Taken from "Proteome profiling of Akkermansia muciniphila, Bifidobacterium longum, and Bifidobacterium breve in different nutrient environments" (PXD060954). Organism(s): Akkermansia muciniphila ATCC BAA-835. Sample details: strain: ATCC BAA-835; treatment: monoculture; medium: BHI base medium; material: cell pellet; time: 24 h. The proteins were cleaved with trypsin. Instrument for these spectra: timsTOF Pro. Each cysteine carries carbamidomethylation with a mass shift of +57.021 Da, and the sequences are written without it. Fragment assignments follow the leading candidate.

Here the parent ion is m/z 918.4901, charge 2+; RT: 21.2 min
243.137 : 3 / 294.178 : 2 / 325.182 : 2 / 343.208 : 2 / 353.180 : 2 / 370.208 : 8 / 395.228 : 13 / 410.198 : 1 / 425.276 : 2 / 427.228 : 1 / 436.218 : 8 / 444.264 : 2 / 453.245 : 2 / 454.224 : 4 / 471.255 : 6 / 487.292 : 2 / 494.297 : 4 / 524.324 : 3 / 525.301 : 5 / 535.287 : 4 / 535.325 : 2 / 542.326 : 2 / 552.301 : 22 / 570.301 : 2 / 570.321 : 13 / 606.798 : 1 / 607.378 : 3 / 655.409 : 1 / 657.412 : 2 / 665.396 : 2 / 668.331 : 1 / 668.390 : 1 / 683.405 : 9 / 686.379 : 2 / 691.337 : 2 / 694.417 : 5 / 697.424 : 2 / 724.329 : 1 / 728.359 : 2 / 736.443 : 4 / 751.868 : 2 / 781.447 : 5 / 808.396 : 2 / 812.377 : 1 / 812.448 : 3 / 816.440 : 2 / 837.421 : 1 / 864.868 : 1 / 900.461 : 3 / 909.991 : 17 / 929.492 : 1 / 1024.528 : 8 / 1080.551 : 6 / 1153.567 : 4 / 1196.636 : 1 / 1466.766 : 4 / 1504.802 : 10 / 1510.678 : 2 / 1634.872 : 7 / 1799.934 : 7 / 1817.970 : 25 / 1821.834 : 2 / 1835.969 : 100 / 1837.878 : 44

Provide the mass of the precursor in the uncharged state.
A neutral mass of 1834.966 Da follows from (m/z − 1.00728) × 2.

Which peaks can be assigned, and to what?
y2 294.178, b4-NH3 353.180, b4 370.208, y3 395.228, b5-H2O 453.245, b5-NH3 454.224, b5 471.255, y4 494.297, a6 542.326, b6 570.321, y5 607.378, a7 655.409, b7-H2O 665.396, b7 683.405, y6 694.417, y7 781.447, b8 812.448, y9 1024.528, y10 1153.567, y13 1466.766, p 1835.969

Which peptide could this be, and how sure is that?
QAGITVLEDQSSLVTFK (prob. 0.99)

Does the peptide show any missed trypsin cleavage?
No missed sites.

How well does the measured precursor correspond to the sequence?
Against the calculated m/z of 918.4911, the error is -1.1 ppm.

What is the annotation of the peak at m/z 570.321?
m/z 570.321: b6, the first 6 residues (QAGITV), charge 1+.